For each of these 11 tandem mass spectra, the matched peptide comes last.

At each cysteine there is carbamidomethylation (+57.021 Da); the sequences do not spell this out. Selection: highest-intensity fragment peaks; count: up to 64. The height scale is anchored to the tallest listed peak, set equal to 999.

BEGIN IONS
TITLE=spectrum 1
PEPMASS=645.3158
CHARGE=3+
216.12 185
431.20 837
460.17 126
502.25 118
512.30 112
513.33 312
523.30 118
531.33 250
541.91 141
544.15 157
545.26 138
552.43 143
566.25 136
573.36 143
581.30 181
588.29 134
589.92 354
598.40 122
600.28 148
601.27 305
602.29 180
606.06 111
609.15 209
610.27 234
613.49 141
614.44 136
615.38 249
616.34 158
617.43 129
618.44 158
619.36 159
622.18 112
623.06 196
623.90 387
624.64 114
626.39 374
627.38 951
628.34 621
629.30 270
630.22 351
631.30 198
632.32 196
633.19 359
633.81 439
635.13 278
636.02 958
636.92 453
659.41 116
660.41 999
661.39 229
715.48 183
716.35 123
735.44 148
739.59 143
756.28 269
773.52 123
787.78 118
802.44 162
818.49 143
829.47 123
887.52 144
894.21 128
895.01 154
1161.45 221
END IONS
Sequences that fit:
  YDDAYQYQNIFGPLVK: 90%
Mods: none
Bonds covered: 6 of 15
Observed mass: 1932.926 Da
What each peak is: 513.33 (y5) | 589.92 (y10++) | 610.27 (b5-H2O) | 660.41 (y6) | 661.39 (y6 isotope) | 735.44 (y12++) | 756.28 (b6) | 773.52 (y7) | 887.52 (y8) | 1161.45 (b9)

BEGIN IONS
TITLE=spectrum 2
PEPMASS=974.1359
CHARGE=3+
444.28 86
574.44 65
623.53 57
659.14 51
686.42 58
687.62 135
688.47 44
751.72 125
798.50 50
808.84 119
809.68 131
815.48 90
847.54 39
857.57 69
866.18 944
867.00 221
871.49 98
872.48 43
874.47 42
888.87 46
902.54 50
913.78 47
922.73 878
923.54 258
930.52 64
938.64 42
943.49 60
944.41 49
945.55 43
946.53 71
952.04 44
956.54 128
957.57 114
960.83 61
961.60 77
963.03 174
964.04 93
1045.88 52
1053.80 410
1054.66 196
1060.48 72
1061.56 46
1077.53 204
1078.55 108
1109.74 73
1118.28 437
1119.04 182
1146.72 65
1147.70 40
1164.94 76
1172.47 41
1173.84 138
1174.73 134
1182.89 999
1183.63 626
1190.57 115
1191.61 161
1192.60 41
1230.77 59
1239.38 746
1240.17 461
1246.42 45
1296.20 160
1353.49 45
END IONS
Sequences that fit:
  DTNLLEEYVLNDQGAVFQGSSDHIGAK: 99%
Mods: none
Bonds covered: 11 of 26
Observed mass: 2919.386 Da
What each peak is: 444.28 (b4) | 686.42 (b6) | 687.62 (y14++) | 751.72 (y15++) | 808.84 (y16++) | 815.48 (b7) | 866.18 (y17++) | 871.49 (y9) | 872.48 (y9 isotope) | 922.73 (y18++) | 963.03 (y19-H2O++) | 1053.80 (y20++) | 1060.48 (b9-NH3) | 1061.56 (b9-NH3 isotope) | 1077.53 (b9) | 1078.55 (b9 isotope) | 1118.28 (y21++) | 1146.72 (y11) | 1147.70 (y11 isotope) | 1182.89 (y22++) | 1190.57 (b10) | 1239.38 (y23++)

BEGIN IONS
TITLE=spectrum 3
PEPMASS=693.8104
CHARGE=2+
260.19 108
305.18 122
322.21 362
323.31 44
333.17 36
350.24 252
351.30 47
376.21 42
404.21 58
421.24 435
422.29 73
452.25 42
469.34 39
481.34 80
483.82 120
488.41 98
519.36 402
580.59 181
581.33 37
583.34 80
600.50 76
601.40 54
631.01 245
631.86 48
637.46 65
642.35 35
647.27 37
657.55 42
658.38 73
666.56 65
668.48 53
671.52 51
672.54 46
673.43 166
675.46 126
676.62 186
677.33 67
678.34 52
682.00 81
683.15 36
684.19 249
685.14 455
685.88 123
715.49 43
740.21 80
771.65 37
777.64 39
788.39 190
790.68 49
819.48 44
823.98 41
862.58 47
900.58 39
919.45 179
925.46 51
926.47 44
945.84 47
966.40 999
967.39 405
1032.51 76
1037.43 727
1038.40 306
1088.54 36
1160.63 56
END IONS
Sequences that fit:
  WYAPECVNYGK: 99%
Mods: only the fixed ones
Bonds covered: 5 of 10
Observed mass: 1385.606 Da
What each peak is: 322.21 (a2) | 350.24 (b2) | 351.30 (b2 isotope) | 421.24 (b3) | 422.29 (b3 isotope) | 481.34 (y4) | 483.82 (y8++) | 519.36 (y9++) | 580.59 (y5) | 647.27 (b5) | 685.14 (p-H2O++) | 966.40 (y8) | 967.39 (y8 isotope) | 1037.43 (y9) | 1038.40 (y9 isotope)

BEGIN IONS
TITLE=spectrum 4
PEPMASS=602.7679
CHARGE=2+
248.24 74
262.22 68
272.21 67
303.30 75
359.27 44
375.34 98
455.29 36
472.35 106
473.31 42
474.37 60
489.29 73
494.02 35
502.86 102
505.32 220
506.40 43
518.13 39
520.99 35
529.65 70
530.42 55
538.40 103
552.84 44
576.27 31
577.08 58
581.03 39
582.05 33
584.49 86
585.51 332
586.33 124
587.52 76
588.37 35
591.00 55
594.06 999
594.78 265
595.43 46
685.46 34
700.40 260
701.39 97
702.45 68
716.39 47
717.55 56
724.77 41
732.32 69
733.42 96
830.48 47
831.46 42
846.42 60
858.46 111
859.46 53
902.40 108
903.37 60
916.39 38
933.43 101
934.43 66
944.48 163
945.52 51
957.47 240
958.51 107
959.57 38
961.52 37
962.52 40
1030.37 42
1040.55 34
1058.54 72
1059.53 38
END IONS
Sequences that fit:
  (+42.01)-SAASNENWQR: 99%
Mods: acetylation on the N-terminus
Bonds covered: 8 of 9
Observed mass: 1203.521 Da
What each peak is: 272.21 (b3) | 303.30 (y2) | 359.27 (b4) | 455.29 (b5-H2O) | 472.35 (y3-NH3) | 489.29 (y3) | 502.86 (y8++) | 538.40 (y9++) | 585.51 (y4-H2O) | 594.06 (p-H2O++) | 716.39 (b7) | 732.32 (y5) | 846.42 (y6) | 902.40 (b8) | 903.37 (b8 isotope) | 916.39 (y7-NH3) | 933.43 (y7) | 934.43 (y7 isotope) | 1030.37 (b9) | 1058.54 (y9-NH3) | 1059.53 (y9-NH3 isotope)

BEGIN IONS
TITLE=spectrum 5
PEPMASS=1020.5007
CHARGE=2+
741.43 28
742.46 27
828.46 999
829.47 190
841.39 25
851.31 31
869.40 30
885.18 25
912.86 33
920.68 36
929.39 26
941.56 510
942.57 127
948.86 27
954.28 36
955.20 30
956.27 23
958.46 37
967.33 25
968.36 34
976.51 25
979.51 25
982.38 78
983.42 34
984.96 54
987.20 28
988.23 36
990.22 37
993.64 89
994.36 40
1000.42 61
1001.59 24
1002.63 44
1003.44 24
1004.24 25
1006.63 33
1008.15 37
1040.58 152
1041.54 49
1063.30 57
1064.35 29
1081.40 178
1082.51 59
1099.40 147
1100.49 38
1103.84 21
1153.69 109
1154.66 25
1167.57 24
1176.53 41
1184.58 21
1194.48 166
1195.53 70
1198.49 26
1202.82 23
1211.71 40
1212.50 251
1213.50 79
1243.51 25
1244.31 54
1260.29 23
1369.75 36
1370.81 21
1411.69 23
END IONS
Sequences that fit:
  SMSDSYSELVIPLSDVAAR: 90%
Mods: none
Bonds covered: 5 of 18
Observed mass: 2038.987 Da
What each peak is: 828.46 (y8) | 829.47 (y8 isotope) | 941.56 (y9) | 942.57 (y9 isotope) | 982.38 (b9-H2O) | 983.42 (b9-H2O isotope) | 1000.42 (b9) | 1001.59 (b9 isotope) | 1040.58 (y10) | 1041.54 (y10 isotope) | 1081.40 (b10-H2O) | 1082.51 (b10-H2O isotope) | 1099.40 (b10) | 1100.49 (b10 isotope) | 1153.69 (y11) | 1154.66 (y11 isotope) | 1184.58 (a11) | 1194.48 (b11-H2O) | 1195.53 (b11-H2O isotope) | 1212.50 (b11) | 1213.50 (b11 isotope) | 1369.75 (y13) | 1370.81 (y13 isotope)

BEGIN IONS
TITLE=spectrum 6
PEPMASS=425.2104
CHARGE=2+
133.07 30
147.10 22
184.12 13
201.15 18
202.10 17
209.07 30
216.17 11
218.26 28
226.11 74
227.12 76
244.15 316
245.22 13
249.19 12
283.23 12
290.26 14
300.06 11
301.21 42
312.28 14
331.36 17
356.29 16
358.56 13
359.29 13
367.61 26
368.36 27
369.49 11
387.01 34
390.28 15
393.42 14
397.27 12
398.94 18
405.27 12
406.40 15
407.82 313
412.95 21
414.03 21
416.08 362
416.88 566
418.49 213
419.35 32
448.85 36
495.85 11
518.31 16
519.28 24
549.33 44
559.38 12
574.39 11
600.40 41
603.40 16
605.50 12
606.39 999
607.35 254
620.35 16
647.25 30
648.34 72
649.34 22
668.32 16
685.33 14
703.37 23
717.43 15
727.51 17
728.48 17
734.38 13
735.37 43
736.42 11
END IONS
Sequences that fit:
  DQGMSLAK: 99%
Mods: none
Bonds covered: 6 of 7
Observed mass: 848.406 Da
What each peak is: 147.10 (y1) | 218.26 (y2) | 226.11 (b2-H2O) | 227.12 (b2-NH3) | 244.15 (b2) | 301.21 (b3) | 416.08 (p-H2O++) | 418.49 (y4) | 419.35 (y4 isotope) | 519.28 (b5) | 549.33 (y5) | 606.39 (y6) | 607.35 (y6 isotope) | 703.37 (b7)

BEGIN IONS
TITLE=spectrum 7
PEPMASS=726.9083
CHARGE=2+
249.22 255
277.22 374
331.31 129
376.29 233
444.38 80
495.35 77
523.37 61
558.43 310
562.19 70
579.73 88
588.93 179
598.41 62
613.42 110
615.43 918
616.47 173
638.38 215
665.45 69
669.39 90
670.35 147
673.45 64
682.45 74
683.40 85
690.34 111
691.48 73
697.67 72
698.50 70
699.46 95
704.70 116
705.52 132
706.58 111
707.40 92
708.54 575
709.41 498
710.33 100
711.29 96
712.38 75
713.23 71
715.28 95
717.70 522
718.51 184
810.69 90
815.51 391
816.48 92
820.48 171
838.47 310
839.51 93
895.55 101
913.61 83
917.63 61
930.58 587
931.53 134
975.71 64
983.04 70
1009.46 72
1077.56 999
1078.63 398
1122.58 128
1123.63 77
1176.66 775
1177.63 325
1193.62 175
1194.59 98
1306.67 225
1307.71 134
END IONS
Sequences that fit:
  IYVFDSLGNLALK: 99%
Mods: none
Bonds covered: 11 of 12
Observed mass: 1451.802 Da
What each peak is: 249.22 (a2) | 277.22 (b2) | 331.31 (y3) | 376.29 (b3) | 444.38 (y4) | 495.35 (a4) | 523.37 (b4) | 558.43 (y5) | 588.93 (y11++) | 598.41 (y6-NH3) | 615.43 (y6) | 616.47 (y6 isotope) | 638.38 (b5) | 670.35 (y12++) | 717.70 (p-H2O++) | 815.51 (y8) | 816.48 (y8 isotope) | 820.48 (b7-H2O) | 838.47 (b7) | 839.51 (b7 isotope) | 895.55 (b8) | 913.61 (y9-NH3) | 930.58 (y9) | 931.53 (y9 isotope) | 1009.46 (b9) | 1077.56 (y10) | 1078.63 (y10 isotope) | 1122.58 (b10) | 1123.63 (b10 isotope) | 1176.66 (y11) | 1177.63 (y11 isotope) | 1193.62 (b11) | 1194.59 (b11 isotope) | 1306.67 (b12) | 1307.71 (b12 isotope)

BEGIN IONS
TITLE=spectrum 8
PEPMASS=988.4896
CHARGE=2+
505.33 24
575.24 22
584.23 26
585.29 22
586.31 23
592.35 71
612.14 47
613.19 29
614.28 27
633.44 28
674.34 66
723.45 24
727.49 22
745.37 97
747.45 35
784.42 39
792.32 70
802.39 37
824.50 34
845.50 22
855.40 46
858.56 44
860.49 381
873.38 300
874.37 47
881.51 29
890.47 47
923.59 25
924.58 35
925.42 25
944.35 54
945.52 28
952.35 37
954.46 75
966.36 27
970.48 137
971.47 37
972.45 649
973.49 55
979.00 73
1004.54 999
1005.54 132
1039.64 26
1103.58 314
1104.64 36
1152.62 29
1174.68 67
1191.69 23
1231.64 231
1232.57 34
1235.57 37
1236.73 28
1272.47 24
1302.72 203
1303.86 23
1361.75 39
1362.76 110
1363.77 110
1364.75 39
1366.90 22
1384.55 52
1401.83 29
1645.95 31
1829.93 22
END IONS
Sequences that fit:
  DCIDAVAGAVPDGSGFIAIK: 90%
Mods: only the fixed ones
Bonds covered: 8 of 19
Protein: Proline dehydrogenase (A0A8W8JQ29)
Protein positions: 241-260
Observed mass: 1974.965 Da
What each peak is: 575.24 (b5) | 674.34 (b6) | 745.37 (b7) | 784.42 (b8-H2O) | 792.32 (y8) | 802.39 (b8) | 845.50 (a9) | 855.40 (b9-H2O) | 873.38 (b9) | 874.37 (b9 isotope) | 890.47 (y9-NH3) | 954.46 (b10-H2O) | 972.45 (b10) | 973.49 (b10 isotope) | 1004.54 (y10) | 1005.54 (y10 isotope) | 1103.58 (y11) | 1104.64 (y11 isotope) | 1174.68 (y12) | 1231.64 (y13) | 1232.57 (y13 isotope) | 1302.72 (y14) | 1303.86 (y14 isotope) | 1401.83 (y15) | 1829.93 (b19)

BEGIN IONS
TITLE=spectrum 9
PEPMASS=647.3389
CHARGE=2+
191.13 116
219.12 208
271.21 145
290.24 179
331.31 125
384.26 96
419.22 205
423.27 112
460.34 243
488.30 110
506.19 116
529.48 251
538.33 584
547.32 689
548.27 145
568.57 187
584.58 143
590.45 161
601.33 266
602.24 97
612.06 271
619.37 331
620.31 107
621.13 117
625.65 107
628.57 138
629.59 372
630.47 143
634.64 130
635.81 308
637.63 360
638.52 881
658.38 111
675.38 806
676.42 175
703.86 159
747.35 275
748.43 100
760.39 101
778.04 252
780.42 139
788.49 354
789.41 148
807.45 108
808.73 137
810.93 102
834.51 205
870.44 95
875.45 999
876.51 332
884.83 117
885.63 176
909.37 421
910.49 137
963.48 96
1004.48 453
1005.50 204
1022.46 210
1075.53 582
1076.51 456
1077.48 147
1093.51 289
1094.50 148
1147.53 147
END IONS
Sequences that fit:
  AFAESIQSELAK: 99%
Mods: none
Bonds covered: 10 of 11
Observed mass: 1292.663 Da
What each peak is: 191.13 (a2) | 219.12 (b2) | 290.24 (b3) | 331.31 (y3) | 419.22 (b4) | 460.34 (y4) | 488.30 (b5-H2O) | 506.19 (b5) | 538.33 (y10++) | 547.32 (y5) | 548.27 (y5 isotope) | 601.33 (b6-H2O) | 602.24 (b6-H2O isotope) | 612.06 (y11++) | 619.37 (b6) | 620.31 (b6 isotope) | 638.52 (p-H2O++) | 658.38 (y6-NH3) | 675.38 (y6) | 676.42 (y6 isotope) | 747.35 (b7) | 748.43 (b7 isotope) | 788.49 (y7) | 789.41 (y7 isotope) | 834.51 (b8) | 875.45 (y8) | 876.51 (y8 isotope) | 963.48 (b9) | 1004.48 (y9) | 1005.50 (y9 isotope) | 1075.53 (y10) | 1147.53 (b11)

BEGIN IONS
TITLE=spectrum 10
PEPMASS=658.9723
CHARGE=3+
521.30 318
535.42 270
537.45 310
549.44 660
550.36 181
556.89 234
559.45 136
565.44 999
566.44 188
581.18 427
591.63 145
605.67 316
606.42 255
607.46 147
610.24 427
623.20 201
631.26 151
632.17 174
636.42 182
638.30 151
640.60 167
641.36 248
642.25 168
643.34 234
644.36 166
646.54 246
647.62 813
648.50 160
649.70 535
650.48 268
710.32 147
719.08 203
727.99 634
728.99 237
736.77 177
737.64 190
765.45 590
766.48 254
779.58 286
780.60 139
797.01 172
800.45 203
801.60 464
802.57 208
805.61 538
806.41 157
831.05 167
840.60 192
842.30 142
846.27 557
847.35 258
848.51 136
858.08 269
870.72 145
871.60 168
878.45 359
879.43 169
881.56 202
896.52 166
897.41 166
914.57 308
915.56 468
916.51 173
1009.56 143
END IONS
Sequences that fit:
  FSMHEVDNHIEDFLNK: 99%
Mods: none
Bonds covered: 12 of 15
Observed mass: 1973.895 Da
What each peak is: 521.30 (y4) | 537.45 (y13+++) | 549.44 (b9++) | 565.44 (y9++) | 581.18 (y14+++) | 605.67 (b10++) | 610.24 (y15+++ or b15+++) | 632.17 (b5) | 636.42 (y5) | 727.99 (b12++) | 736.77 (y12++) | 765.45 (y6) | 766.48 (y6 isotope) | 801.60 (b13++) | 805.61 (y13++) | 846.27 (b7) | 847.35 (b7 isotope) | 858.08 (b14++) | 878.45 (y7) | 879.43 (y7 isotope) | 914.57 (y15++)

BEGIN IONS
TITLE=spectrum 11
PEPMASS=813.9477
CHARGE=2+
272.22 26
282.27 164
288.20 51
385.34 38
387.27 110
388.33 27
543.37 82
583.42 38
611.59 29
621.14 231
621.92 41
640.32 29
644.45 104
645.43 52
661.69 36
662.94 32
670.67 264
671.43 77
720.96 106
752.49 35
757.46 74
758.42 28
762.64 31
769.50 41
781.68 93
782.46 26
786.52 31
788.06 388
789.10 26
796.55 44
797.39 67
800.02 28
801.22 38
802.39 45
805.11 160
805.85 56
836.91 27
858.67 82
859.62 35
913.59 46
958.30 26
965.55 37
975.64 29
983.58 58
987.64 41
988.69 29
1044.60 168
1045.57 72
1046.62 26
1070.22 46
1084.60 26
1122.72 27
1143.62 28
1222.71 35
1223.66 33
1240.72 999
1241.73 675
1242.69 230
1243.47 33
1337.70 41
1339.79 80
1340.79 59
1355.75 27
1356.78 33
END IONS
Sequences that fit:
  EEKVGCVLDVLPIR: 85%
  another sequence or form: 15%
Mods: only the fixed ones
Bonds covered: 5 of 13
Observed mass: 1625.881 Da
What each peak is: 288.20 (y2) | 385.34 (y3) | 387.27 (b3) | 388.33 (b3 isotope) | 543.37 (b5) | 621.14 (y11++) | 670.67 (b12++) | 802.39 (b7) | 805.11 (p-H2O++) | 1084.60 (y9) | 1222.71 (y11-H2O) | 1240.72 (y11) | 1241.73 (y11 isotope) | 1339.79 (b12) | 1340.79 (b12 isotope)

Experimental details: Organism: Magallana gigas. Digestion protease: trypsin. Low-resolution MS/MS; allow 0.5 m/z on fragment masses.